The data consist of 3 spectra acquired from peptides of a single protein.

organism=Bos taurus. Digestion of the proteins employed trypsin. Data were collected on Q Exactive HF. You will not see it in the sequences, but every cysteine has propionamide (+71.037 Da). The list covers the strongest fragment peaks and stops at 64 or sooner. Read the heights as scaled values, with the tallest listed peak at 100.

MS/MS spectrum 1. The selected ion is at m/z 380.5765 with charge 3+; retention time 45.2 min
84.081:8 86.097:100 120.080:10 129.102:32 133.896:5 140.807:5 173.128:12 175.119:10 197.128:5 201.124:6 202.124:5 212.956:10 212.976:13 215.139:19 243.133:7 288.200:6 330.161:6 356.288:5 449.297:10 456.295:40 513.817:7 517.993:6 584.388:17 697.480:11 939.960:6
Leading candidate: LESLLKPLAR 99%
Explained peaks: y1+ = 175.119, y4+ = 456.295, y5+ = 584.388, y6+ = 697.480, y8++ = 449.297, y9++ = 513.817, b2+ = 243.133, b3+ = 330.161, a2+ = 215.139, int SL-CO = 173.128, int SL = 201.124, K-NH3 immonium = 84.081, L/I immonium = 86.097

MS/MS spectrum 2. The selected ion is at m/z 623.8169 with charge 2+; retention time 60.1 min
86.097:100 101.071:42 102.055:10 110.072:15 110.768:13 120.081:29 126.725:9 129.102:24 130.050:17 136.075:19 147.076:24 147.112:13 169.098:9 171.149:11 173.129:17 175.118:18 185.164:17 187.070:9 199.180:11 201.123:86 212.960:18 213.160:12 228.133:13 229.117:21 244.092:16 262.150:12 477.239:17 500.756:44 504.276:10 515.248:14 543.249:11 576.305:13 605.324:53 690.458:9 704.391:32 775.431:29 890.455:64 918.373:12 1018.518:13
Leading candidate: DLQDAVTELSR 99%
Explained peaks: y1+ = 175.118, y2+ = 262.150, y4+ = 504.276, y5+ = 605.324, y6+ = 704.391, y7+ = 775.431, y8+ = 890.455, y9+ = 1018.518, b2+ = 229.117, y9-H2O++ = 500.756, a2+ = 201.123, int DA = 187.070, int QD = 244.092, L/I immonium = 86.097, Q immonium = 101.071, E immonium = 102.055

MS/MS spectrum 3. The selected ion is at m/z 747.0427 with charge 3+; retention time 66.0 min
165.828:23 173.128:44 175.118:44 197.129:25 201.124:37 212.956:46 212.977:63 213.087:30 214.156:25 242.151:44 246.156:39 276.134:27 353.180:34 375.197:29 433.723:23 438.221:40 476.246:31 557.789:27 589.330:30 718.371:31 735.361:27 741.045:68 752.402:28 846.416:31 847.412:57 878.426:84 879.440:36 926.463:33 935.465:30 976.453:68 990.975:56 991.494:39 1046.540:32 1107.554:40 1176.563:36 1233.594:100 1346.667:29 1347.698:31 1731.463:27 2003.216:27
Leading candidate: QLQESLGHLGSLEEELTEAR 99%
Explained peaks: y1+ = 175.118, y2+ = 246.156, y3+ = 375.197, y4+ = 476.246, y5+ = 589.330, y6+ = 718.371, y7+ = 847.412, y8+ = 976.453, y10+ = 1176.563, y11+ = 1233.594, y12+ = 1346.667, y17++ = 935.465, b2+ = 242.151, y17-H2O++ = 926.463, y18-NH3++ = 990.975, b3-NH3+ = 353.180, b8-H2O++ = 438.221, a2+ = 214.156, prec-H2O+++ = 741.045, int SL-CO = 173.128, int SL = 201.124

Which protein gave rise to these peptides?
FYVE and coiled-coil domain autophagy adaptor 1 (FYCO1, A0AAA9SH98).

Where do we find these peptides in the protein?
DLQDAVTELSR (16-26), LESLLKPLAR (340-349), QLQESLGHLGSLEEELTEAR (474-493).

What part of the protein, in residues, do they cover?
Covered residues: 41/1454 (3%).